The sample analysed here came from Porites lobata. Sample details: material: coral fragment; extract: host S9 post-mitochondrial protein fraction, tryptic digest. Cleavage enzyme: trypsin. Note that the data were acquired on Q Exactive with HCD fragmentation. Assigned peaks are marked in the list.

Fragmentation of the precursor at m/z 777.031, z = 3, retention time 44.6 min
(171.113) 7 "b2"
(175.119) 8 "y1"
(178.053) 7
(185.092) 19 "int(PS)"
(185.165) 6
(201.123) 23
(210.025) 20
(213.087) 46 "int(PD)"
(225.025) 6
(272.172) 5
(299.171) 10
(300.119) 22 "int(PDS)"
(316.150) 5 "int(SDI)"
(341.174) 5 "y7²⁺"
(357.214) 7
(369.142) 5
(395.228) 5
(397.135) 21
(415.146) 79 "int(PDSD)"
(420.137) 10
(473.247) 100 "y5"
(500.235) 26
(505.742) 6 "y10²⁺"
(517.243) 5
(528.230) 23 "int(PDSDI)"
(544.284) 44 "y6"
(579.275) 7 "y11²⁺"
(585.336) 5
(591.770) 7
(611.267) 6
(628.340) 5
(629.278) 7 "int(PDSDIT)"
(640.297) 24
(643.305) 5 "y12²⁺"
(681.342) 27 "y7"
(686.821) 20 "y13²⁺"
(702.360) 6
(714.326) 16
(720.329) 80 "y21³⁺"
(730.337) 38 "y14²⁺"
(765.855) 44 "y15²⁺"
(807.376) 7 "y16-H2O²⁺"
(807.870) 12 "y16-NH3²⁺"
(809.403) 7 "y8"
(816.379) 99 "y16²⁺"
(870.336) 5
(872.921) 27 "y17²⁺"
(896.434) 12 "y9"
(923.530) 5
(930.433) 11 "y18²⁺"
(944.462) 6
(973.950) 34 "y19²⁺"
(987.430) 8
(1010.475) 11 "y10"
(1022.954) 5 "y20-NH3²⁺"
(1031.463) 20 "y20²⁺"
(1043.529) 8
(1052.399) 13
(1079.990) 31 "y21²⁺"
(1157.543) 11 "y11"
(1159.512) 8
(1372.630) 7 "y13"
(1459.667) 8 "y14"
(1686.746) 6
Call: GIPDSDITASSQFNSQHAPSGGR [near certain]
Formula: C96H149N31O37; Theoretical neutral mass: 2328.0731 Da; Share of listed intensity explained: 76%; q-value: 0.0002; Protein: Sushi, von Willebrand factor type A, EGF and pentraxin domain-containing protein 1 (PLOB_00031177, A0ABN8MTQ9); Position in protein: 1744-1766; Observed mass: 2328.071 Da; Residues the ladder does not order: G1-I2, P19-G22